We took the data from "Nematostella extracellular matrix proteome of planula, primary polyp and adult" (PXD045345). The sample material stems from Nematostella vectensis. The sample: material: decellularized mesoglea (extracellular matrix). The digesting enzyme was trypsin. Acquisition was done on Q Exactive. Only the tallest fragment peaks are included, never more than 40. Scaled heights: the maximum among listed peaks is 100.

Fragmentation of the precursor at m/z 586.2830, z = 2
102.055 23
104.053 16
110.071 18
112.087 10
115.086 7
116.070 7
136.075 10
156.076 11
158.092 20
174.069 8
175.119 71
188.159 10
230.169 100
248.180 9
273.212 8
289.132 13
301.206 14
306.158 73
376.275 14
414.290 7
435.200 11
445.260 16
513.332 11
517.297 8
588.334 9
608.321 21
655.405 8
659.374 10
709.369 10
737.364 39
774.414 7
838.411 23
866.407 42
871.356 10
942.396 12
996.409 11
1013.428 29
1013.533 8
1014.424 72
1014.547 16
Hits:
1. [TMT6plex]-AGSYEEMR	0.99
Modifications: a TMT 6/10/11-plex tag on the N-terminus
Precursor mass error: -2.4 ppm
Bonds covered: 6 of 7
Source protein: Rab-GAP TBC domain-containing protein (NEMVEDRAFT_v1g186523, A7S777)
Residues: 101-108
Measured neutral mass: 1170.551 Da
Residues the ladder does not order: G2-S3
Peak annotations:
230.169: cleaved tag
306.158: y2
175.119: y1
866.407: b6
737.364: b5
838.411: a6
102.055: imm E
608.321: b4
158.092: y1-NH3
104.053: imm M
445.260: b3
301.206: b1
289.132: y2-NH3
435.200: y3
709.369: a5
112.087: imm R-NH3
871.356: y7
136.075: imm Y
273.212: a1